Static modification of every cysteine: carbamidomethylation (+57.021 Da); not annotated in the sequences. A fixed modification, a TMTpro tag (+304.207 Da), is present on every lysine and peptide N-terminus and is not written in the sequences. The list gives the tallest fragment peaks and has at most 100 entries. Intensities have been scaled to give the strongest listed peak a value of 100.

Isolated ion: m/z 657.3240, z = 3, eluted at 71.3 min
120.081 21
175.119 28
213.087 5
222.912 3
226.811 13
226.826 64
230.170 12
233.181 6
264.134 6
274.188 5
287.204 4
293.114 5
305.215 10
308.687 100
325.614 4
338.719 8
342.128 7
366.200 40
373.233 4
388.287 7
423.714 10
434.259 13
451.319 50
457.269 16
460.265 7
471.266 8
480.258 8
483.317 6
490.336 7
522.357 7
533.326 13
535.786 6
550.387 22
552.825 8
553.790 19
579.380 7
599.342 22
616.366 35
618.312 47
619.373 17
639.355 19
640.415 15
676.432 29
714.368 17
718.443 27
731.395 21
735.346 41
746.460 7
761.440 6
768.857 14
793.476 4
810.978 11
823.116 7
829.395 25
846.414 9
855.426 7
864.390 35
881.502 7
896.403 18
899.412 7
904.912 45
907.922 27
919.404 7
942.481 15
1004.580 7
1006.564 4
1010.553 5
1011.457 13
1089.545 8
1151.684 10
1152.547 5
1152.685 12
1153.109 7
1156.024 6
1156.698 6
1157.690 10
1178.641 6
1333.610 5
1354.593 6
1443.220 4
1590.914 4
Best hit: EGEDEFLDDWRVR
Confidence: high
Chemical formula: C80[13C]7H129N21[15N]2O29
Calculated mass: 1968.9502 Da
Mass error: -0.0 ppm
Explained intensity: 46%
Cleavages seen: 9 of 12
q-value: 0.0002
Neutral mass: 1968.950 Da
Order taken from the database: G2-D4, W10-R11
Fragment matches:
immonium F 120.08
y(1) 175.12
y(2) 274.19
tag ion 305.22
y(4) 2+ 308.69
y(5) 2+ 366.20
y(6) 2+ 423.71
b(1) 434.26
y(7) 2+ 480.26
y(8) 2+ 553.79
y(4)-NH3 599.34
y(4) 616.37
y(9) 2+ 618.31
y(5)-NH3 714.37
y(5) 731.40
b(4) 735.35
y(12) 2+ 768.86
y(6)-NH3 829.40
y(6) 846.41
b(5) 864.39
y(7)-NH3 942.48
b(6) 1011.46
y(8)-NH3 1089.55
y(10)-NH3 1333.61
b(9) 1354.59

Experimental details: Proteins were digested with trypsin. The experiment used Orbitrap Fusion Lumos as its mass spectrometer.